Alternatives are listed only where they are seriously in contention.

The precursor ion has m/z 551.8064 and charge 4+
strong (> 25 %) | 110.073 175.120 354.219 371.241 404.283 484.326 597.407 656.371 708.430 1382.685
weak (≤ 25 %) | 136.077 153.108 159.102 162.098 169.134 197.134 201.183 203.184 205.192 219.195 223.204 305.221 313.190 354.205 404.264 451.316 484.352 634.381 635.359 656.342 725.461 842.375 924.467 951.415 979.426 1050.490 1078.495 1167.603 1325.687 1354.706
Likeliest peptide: (itraq8)-VHDERPEASGPQLLPVR
ID confidence: 0.99
Close rivals: none
Modifications: an iTRAQ 8-plex tag on the N-terminus | Calculated monoisotopic mass: 2203.2016 Da | Mass error: -2.3 ppm | Cleavages seen: 10 of 16 | Organism: Felis catus | Precursor neutral mass: 2203.196 Da
Fragment matches:
* 371.24 = y3
* 175.12 = y1
* 1382.69 = b10
* 110.07 = immonium H
* 404.28 = b1
* 484.33 = y4
* 354.22 = y3-NH3
* 597.41 = y5
* 656.37 = b3
* 708.43 = y6-NH3
* 924.47 = b5-NH3
* 725.46 = y6
* 1167.60 = b7
* 1354.71 = a10
* 1325.69 = b9

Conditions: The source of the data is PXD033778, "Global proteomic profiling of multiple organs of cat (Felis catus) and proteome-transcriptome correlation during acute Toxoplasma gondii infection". The sample comes from Felis catus. Recorded for this sample: time: 7 days post-infection. Digestion protease: trypsin. Source instrument: TripleTOF 5600.